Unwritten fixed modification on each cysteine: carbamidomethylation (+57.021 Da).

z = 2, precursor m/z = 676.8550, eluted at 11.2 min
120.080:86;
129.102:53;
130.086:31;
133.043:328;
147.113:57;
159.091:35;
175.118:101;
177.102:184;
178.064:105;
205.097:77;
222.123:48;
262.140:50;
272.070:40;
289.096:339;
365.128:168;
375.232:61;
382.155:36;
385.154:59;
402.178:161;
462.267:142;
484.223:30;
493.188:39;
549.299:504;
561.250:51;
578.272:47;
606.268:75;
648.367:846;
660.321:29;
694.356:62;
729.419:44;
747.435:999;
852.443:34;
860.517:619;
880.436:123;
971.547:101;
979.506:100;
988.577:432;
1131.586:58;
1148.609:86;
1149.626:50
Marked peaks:
- 747.44: y7
- 648.37: y6
- 860.52: y8
- 549.30: y5
- 988.58: y9
- 289.10: int(CQ)
- 133.04: imm C(cam)
- 177.10: a2
- 365.13: b3
- 402.18: int(CQL)
- 462.27: y4
- 175.12: y1
- 971.55: y9-NH3
- 1148.61: y10
- 120.08: imm F
- 205.10: b2
- 606.27: b5
- 375.23: y3
- 1131.59: y10-NH3
- 578.27: a5
- 729.42: y7-H2O
- 493.19: b4
Top candidate: GFCQLVVSSSLR (99%)
Chemical formula: C58H97N17O18S
Precursor error: +2.7 ppm
Share of listed intensity explained: 85%
Measured neutral mass: 1351.695 Da
Order not fixed by the main ion series: G1-F2, S10-L11

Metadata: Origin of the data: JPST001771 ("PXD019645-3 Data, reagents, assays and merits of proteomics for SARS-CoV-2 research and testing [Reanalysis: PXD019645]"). Cell lysates digested, peptides fractionated into many fractions (possibly stable isotope labelled), analysed by LC-MS/MS on an Orbitrap Fusion Lumos; reanalysed with MaxQuant. Conditions of this sample: material: cells. The enzyme used for digestion was trypsin. Note that the instrument was Orbitrap Fusion Lumos.